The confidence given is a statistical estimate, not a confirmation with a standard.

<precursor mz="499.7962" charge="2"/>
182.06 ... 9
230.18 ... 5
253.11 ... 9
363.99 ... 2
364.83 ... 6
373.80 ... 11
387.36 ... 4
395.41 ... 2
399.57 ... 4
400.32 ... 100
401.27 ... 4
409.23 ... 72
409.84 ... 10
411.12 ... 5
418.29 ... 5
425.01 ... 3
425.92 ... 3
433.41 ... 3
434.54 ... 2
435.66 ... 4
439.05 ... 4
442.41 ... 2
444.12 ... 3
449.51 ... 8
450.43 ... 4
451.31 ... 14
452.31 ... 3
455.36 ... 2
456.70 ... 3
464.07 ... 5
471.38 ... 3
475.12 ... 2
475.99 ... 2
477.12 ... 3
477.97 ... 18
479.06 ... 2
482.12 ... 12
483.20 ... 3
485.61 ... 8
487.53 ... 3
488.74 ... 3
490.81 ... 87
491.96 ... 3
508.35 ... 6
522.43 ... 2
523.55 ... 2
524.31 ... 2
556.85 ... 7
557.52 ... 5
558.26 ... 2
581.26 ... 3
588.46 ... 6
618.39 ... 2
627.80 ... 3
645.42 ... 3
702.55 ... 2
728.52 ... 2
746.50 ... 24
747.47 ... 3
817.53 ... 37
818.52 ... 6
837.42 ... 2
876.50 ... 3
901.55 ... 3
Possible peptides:
1) (+304.21)-LGLGTAY (prob. 0.99)
Elemental formula: C40[13C]7H76N8[15N]2O13
Matched intensity: 34%
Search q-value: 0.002
From protein: Dolichol-phosphate mannosyltransferase subunit 1 (DPM1, O60762)
Residues: 96-102
Peptide ends: one end was not made by the enzyme
Order not fixed by the main ion series: G2-L3
Marked peaks:
182.06 ... 9 = y1
230.18 ... 5 = unassigned
253.11 ... 9 = y2
363.99 ... 2 = unassigned
364.83 ... 6 = unassigned
373.80 ... 11 = unassigned
387.36 ... 4 = unassigned
395.41 ... 2 = unassigned
399.57 ... 4 = unassigned
400.32 ... 100 = unassigned
401.27 ... 4 = unassigned
409.23 ... 72 = unassigned
409.84 ... 10 = unassigned
411.12 ... 5 = y4
418.29 ... 5 = b1
425.01 ... 3 = unassigned
425.92 ... 3 = unassigned
433.41 ... 3 = unassigned
434.54 ... 2 = unassigned
435.66 ... 4 = unassigned
439.05 ... 4 = unassigned
442.41 ... 2 = unassigned
444.12 ... 3 = unassigned
449.51 ... 8 = unassigned
450.43 ... 4 = unassigned
451.31 ... 14 = unassigned
452.31 ... 3 = unassigned
455.36 ... 2 = unassigned
456.70 ... 3 = unassigned
464.07 ... 5 = unassigned
471.38 ... 3 = unassigned
475.12 ... 2 = unassigned
475.99 ... 2 = unassigned
477.12 ... 3 = unassigned
477.97 ... 18 = unassigned
479.06 ... 2 = unassigned
482.12 ... 12 = unassigned
483.20 ... 3 = unassigned
485.61 ... 8 = unassigned
487.53 ... 3 = unassigned
488.74 ... 3 = unassigned
490.81 ... 87 = p-18^2+
491.96 ... 3 = unassigned
508.35 ... 6 = unassigned
522.43 ... 2 = unassigned
523.55 ... 2 = unassigned
524.31 ... 2 = unassigned
556.85 ... 7 = unassigned
557.52 ... 5 = unassigned
558.26 ... 2 = unassigned
581.26 ... 3 = y6
588.46 ... 6 = b3
618.39 ... 2 = unassigned
627.80 ... 3 = unassigned
645.42 ... 3 = b4
702.55 ... 2 = unassigned
728.52 ... 2 = b5-18
746.50 ... 24 = b5
747.47 ... 3 = b5 isotope
817.53 ... 37 = b6
818.52 ... 6 = b6 isotope
837.42 ... 2 = unassigned
876.50 ... 3 = unassigned
901.55 ... 3 = unassigned

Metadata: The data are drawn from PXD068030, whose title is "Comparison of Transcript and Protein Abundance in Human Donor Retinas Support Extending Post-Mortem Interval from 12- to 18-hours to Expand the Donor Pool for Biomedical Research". Taxonomy: Homo sapiens. The study tested whether extending the post-mortem interval from 12 to 18 hours changes transcript and protein abundance in human donor retinas. Paired eyes from 7 donors were used: the right eye retina was preserved at 12 hours and the left eye at 18 hours. Proteins were measured by TMTpro 16-plex quantitative proteomics, with all samples in one multiplex split into high-pH fractions. Sample conditions: material: retina (macular punch inferior to fovea); mixed in multiplex: post-mortem interval 12 h and 18 h, 7 donors; fraction: high pH fraction 27% acetonitrile. Enzymatic digestion was performed using trypsin. Instrument: Orbitrap Eclipse (fragmentation by CID). Fragment m/z values are accurate only to about 0.5.